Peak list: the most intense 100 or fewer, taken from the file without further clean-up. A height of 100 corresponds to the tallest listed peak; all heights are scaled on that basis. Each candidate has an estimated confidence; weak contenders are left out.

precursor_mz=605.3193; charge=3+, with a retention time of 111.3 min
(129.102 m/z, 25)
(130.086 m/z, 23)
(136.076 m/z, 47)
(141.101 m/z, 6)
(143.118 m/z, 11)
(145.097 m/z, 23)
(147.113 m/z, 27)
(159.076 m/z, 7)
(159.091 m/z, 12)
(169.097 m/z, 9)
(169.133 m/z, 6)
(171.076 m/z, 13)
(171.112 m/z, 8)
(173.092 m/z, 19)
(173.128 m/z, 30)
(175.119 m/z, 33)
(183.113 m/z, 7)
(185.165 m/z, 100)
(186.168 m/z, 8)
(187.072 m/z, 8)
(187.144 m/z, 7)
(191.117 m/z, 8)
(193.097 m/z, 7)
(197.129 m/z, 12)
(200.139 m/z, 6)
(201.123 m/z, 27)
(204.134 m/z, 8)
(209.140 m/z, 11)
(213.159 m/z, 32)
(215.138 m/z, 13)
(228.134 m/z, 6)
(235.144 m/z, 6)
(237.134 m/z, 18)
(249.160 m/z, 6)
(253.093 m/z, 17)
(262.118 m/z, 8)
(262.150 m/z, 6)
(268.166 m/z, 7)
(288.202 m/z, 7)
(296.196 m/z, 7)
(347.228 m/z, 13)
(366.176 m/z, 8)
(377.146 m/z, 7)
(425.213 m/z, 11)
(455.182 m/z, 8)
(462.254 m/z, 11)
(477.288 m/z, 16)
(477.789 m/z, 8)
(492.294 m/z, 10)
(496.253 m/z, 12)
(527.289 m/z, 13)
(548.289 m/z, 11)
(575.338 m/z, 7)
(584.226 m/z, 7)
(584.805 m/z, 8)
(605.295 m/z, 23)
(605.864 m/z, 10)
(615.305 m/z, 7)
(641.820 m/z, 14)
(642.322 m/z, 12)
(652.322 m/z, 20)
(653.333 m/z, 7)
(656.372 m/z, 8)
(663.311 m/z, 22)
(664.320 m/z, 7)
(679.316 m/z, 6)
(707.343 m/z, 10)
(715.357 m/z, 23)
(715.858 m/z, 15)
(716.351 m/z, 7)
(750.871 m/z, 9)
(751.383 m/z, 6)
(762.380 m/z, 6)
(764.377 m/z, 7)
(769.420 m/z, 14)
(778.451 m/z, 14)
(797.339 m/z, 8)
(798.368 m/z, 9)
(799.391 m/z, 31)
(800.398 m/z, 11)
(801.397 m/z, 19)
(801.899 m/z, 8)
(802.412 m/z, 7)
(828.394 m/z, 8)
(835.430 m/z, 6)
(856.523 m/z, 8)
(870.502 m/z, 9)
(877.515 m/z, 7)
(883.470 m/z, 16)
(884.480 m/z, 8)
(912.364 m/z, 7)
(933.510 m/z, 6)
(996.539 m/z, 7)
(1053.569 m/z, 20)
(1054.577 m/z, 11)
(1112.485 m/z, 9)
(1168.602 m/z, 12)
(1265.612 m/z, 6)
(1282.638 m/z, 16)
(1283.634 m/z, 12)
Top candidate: VITAFNDGLNH(+57.02)LDSLK
Confidence: 90%
PTMs: carbamidomethylation on H11
Mass error: -0.5 ppm
Bonds covered: 13 of 15
Measured neutral mass: 1812.936 Da
Residues the ladder does not order: V1-I2, S14-L15
Peak assignments: a2 (185.165); b2 (213.159); y1 (147.113); y1-H2O (129.102); y1-NH3 (130.086); y12^2 (715.357); y9 (1053.569); y14^2 (801.397); y7 (883.470); y11 (1282.638); y12^2 M+1 (715.858); y6 (769.420); y11^2 (641.820); y3 (347.228); y9^2 (527.289); y10 (1168.602); y11^2 M+1 (642.322); y11 M+1 (1283.634); y9 M+1 (1054.577); y4 (462.254); y13^2 (750.871); y7 M+1 (884.480); y10^2 (584.805); a2 M+1 (186.168); y14^2 M+1 (801.899); y5 (575.338); internal-FND (377.146); b3-H2O (296.196); y8 (996.539); y11-NH3 (1265.612)

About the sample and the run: The origin of the sample is Mus musculus. Protein digestion was performed with trypsin. The mass spectrometer used was Q Exactive Plus, with HCD as the fragmentation method.